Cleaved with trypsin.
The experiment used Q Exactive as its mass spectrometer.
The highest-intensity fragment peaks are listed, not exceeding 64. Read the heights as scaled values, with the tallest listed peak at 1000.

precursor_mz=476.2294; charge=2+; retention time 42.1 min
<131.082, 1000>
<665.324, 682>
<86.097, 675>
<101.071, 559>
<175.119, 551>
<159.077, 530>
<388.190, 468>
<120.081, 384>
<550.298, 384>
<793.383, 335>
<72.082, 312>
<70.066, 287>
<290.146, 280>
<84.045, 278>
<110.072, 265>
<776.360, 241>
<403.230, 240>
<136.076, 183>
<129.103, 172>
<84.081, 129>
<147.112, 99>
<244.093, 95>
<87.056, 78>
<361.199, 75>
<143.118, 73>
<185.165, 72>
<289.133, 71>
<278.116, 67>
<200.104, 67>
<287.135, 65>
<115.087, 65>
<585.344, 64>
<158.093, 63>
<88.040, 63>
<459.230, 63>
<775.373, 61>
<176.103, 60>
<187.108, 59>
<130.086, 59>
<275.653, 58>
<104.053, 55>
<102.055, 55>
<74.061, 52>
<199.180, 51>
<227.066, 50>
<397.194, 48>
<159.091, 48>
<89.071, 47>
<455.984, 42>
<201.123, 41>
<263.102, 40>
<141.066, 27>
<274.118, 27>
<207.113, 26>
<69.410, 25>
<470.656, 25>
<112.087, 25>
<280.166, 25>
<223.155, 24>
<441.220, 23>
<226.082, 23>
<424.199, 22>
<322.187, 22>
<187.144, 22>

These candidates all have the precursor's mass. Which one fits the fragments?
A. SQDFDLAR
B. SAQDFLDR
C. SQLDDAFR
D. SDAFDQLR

Answer B: SAQDFLDR. The number of matched b and y ions is 1 for A, 10 for B, 2 for C and 1 for D.

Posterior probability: 99%
Peak assignments: 84.045 immonium Q-NH3; 86.097 immonium L/I; 88.040 immonium D; 101.071 immonium Q; 112.087 immonium R-NH3; 120.081 immonium F; 131.082 a2; 141.066 b2-H2O; 158.093 y1-NH3; 159.077 b2; 175.119 y1; 200.104 internal AQ; 244.093 internal QD; 263.102 internal DF; 275.653 y4^2+; 287.135 b3; 290.146 y2; 388.190 y6-H2O^2+; 397.194 y6^2+; 403.230 y3; 424.199 y7-NH3^2+; 550.298 y4; 665.324 y5; 775.373 y6-H2O; 776.360 y6-NH3; 793.383 y6